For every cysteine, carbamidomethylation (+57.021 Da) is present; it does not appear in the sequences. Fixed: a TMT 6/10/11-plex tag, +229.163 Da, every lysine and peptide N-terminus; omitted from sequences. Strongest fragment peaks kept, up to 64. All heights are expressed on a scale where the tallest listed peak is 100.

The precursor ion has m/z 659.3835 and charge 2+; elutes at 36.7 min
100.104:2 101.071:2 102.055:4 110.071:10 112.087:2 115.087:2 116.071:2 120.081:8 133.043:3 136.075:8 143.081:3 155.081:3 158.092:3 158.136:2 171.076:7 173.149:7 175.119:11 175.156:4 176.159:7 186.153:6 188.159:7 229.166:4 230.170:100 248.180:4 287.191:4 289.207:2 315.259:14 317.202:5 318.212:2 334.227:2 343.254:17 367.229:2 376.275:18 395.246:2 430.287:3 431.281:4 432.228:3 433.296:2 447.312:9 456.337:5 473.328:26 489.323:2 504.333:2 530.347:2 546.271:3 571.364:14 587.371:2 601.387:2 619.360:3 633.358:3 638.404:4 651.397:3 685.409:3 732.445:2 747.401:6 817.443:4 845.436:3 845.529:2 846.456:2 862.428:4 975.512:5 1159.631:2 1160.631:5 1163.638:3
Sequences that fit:
  ILDNCPK (near certain, 99%)
Mods: only the fixed ones
Monoisotopic mass: 1316.7528 Da
Mass error: -0.3 ppm
Matched intensity: 54%
Bonds covered: 6 of 6
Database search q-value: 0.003
Protein: Thrombospondin-4 (THBS4, P35443)
Location: 578-584
Neutral mass: 1316.752 Da
Residues whose order the peaks leave open: none
Explained peaks:
133.04 Imm-C(cam)
230.17 whole tag
315.26 a_1
343.25 b_1
376.28 y_1
456.34 b_2
473.33 y_2
571.36 b_3
633.36 y_3
685.41 b_4
747.40 y_4
817.44 a_5
845.44 b_5
862.43 y_5
975.51 y_6

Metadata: Sample origin: Homo sapiens. Cross-sectional case-control study comparing the corneal stroma proteome of eyes with low versus high myopia, using lenticules removed during small incision lenticule extraction surgery. Nine eyes per group were pooled into three mixtures per group, labelled with TMT and analysed together in one multiplex split into fractions; key proteins were validated by PRM. Recorded for this sample: run type: fraction series; material: corneal stroma tissue (surgical lenticule); clinical group: myopia; tmt channels: low myopia (3 pools) and high myopia (3 pools); fraction: fraction 8. Peptides were produced with trypsin as the protease. Fragmentation: HCD; instrument: Q Exactive.